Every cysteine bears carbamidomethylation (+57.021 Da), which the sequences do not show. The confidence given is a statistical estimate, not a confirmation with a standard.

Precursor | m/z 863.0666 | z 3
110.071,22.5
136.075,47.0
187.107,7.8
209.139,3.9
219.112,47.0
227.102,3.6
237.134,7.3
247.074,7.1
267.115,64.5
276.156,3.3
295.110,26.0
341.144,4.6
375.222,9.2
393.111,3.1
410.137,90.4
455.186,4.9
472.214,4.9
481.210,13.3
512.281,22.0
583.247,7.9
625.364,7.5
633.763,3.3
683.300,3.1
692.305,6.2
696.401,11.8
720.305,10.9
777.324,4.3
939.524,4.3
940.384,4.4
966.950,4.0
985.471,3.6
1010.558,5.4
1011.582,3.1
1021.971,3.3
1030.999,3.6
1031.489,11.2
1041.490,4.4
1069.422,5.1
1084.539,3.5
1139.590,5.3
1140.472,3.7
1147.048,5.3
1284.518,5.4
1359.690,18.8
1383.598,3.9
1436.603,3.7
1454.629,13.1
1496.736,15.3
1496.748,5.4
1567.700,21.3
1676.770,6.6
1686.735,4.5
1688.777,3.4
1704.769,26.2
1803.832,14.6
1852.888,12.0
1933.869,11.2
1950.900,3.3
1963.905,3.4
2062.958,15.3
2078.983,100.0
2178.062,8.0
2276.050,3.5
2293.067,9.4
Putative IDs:
#1 YMDVPENNQHGYEAGSVALHVEK [high, 99%]
Modified residues: none
Molecular formula: C112H167N31O38S
Calculated monoisotopic mass: 2586.1809 Da
Share of listed intensity explained: 68%
Bond coverage: 14 of 22
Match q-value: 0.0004
Order not fixed by the main ion series: Y1-M2, P5-E6, N7-Q9, G11-Y12, G15-V17, E22-K23
Identified fragments:
110.071,22.5 (imm. H)
136.075,47.0 (imm. Y)
187.107,7.8 (SV internal)
209.139,3.9 (HV-CO internal)
219.112,47.0 (?)
227.102,3.6 (PE internal)
237.134,7.3 (HV internal)
247.074,7.1 (MD internal)
267.115,64.5 (a2)
276.156,3.3 (y2)
295.110,26.0 (b2)
341.144,4.6 (PEN internal)
375.222,9.2 (y3)
393.111,3.1 (?)
410.137,90.4 (b3)
455.186,4.9 (PENN internal)
472.214,4.9 (?)
481.210,13.3 (?)
512.281,22.0 (y4)
583.247,7.9 (PENNQ internal)
625.364,7.5 (y5)
633.763,3.3 (?)
683.300,3.1 (?)
692.305,6.2 (?)
696.401,11.8 (y6)
720.305,10.9 (PENNQH internal)
777.324,4.3 (?)
939.524,4.3 (y9)
940.384,4.4 (?)
966.950,4.0 (?)
985.471,3.6 (?)
1010.558,5.4 (y10)
1011.582,3.1 (?)
1021.971,3.3 (?)
1030.999,3.6 (y19-H2O^2)
1031.489,11.2 (y19-NH3^2)
1041.490,4.4 (?)
1069.422,5.1 (?)
1084.539,3.5 (?)
1139.590,5.3 (y11)
1140.472,3.7 (?)
1147.048,5.3 (y21^2)
1284.518,5.4 (?)
1359.690,18.8 (y13)
1383.598,3.9 (?)
1436.603,3.7 (?)
1454.629,13.1 (?)
1496.736,15.3 (?)
1496.748,5.4 (y14)
1567.700,21.3 (?)
1676.770,6.6 (?)
1686.735,4.5 (?)
1688.777,3.4 (?)
1704.769,26.2 (?)
1803.832,14.6 (?)
1852.888,12.0 (y17)
1933.869,11.2 (?)
1950.900,3.3 (?)
1963.905,3.4 (y18-H2O)
2062.958,15.3 (?)
2078.983,100.0 (y19)
2178.062,8.0 (y20)
2276.050,3.5 (y21-NH3)
2293.067,9.4 (y21)

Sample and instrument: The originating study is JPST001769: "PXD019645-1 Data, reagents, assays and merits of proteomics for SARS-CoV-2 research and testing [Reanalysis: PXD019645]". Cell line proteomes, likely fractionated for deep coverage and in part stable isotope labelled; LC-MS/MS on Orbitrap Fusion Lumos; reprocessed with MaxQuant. Peptides were generated by digestion with trypsin. Measurements were performed with Orbitrap Fusion Lumos as the instrument.